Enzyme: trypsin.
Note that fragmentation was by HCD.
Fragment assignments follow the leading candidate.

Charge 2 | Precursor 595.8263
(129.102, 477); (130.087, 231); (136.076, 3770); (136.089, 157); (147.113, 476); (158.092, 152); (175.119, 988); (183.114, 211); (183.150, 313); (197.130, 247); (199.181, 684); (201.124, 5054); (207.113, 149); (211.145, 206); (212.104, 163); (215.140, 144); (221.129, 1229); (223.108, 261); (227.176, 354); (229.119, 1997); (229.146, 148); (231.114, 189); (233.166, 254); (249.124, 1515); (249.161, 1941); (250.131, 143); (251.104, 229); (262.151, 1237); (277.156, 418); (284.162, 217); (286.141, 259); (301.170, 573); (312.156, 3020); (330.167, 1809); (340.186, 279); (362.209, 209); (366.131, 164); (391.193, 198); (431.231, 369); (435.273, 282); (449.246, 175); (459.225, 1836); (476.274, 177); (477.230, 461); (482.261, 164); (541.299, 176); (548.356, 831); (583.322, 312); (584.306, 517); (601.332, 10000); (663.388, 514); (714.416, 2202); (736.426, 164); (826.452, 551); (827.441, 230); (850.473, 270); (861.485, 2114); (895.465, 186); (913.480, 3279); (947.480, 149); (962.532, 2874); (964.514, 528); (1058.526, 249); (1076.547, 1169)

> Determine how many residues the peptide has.
10 residues in total.

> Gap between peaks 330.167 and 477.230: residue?
Measured gap 147.063 versus residue mass 147.068: a match to phenylalanine (F).

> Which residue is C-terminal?
R, arginine.

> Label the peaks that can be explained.
158.092 = y1-NH3, 175.119 = y1, 183.150 = internal IP-CO, 197.130 = internal IT-H2O, 201.124 = a2, 211.145 = internal IP, 215.140 = internal IT, 221.129 = internal TF-CO, 229.119 = b2, 231.114 = internal TF-H2O, 249.124 = internal TF, 262.151 = y2, 301.170 = y5²⁺, 312.156 = b3-H2O, 330.167 = b3, 340.186 = internal PIE, 362.209 = internal ITF, 391.193 = y3, 459.225 = b4-H2O, 477.230 = b4, 583.322 = y5-H2O, 584.306 = y5-NH3, 601.332 = y5, 714.416 = y6, 861.485 = y7, 962.532 = y8

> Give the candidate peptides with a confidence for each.
1. DITFIPIESR	0.99